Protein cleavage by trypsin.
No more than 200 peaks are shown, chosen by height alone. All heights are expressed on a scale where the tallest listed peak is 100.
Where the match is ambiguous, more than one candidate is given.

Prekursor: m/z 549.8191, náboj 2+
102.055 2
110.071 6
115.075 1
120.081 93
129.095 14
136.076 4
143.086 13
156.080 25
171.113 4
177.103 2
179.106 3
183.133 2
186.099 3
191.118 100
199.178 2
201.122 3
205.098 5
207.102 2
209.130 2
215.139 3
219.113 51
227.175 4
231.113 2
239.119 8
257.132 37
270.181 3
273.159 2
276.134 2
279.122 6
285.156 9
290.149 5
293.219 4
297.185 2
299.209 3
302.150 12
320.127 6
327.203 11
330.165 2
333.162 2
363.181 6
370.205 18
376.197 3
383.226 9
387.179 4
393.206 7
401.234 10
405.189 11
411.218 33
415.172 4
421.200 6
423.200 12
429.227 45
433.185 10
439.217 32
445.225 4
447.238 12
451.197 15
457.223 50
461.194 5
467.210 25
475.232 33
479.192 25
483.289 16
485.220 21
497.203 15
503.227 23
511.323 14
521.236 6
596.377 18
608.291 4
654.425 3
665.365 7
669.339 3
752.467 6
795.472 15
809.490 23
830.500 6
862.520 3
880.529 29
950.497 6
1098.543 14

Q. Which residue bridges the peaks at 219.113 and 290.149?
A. The spacing of 71.036 matches alanine (A), whose residue mass is 71.037.

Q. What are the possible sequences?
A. AFAGGVIIITH, secure

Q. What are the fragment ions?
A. a2 (191.118); immonium F (120.081); b2 (219.113); y9 (880.529); y1 (156.080); y8 (809.490); y5 (596.377); y3 (370.205); y4 (483.289); int GGVI (327.203); int AGGV (285.156); immonium H (110.071); y7 (752.467); b3 (290.149); int GVI (270.181); y9-H2O (862.520); int FAG (276.134)

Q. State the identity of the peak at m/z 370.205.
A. The signal at m/z 370.205 corresponds to y3, namely the last 3 residues (ITH), charge 1+.

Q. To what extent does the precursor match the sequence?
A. The calculated m/z comes out at 549.8189, for an error of +0.3 ppm.